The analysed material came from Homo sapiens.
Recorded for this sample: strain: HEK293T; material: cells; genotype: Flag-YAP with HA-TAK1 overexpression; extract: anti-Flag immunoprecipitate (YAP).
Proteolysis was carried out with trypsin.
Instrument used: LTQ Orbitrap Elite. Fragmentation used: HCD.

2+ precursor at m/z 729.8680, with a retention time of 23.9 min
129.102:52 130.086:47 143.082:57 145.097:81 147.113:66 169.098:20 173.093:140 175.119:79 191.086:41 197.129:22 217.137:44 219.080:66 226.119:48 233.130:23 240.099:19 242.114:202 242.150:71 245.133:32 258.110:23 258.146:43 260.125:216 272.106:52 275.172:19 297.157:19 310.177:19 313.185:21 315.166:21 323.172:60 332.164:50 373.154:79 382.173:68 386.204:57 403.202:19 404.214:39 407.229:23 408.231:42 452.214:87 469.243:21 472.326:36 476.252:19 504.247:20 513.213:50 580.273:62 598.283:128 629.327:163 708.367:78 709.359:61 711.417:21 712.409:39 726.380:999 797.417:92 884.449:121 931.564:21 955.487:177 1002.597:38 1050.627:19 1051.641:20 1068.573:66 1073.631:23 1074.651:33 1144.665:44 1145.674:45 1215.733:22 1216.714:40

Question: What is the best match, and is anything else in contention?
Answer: TASMLAAAP(+15.99)PQEQK
How sure: 85%
Close rivals: TASM(+15.99)LAAAPPQEQK (confidence 10%)
Same sequence; the site is what is uncertain.

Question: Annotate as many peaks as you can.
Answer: 129.10: y1-H2O, 130.09: y1-NH3, 145.10: a2, 147.11: y1, 173.09: b2, 242.11: b3-H2O, 258.15: y2-NH3, 260.13: b3, 275.17: y2, 332.16: int SML, 373.15: b4-H2O, 386.20: y3-H2O, 403.20: int ASML, 404.21: y3, 469.24: y9-H2O(2+), 476.25: a5, 504.25: b5, 629.33: y5, 884.45: y8, 955.49: y9, 1068.57: y10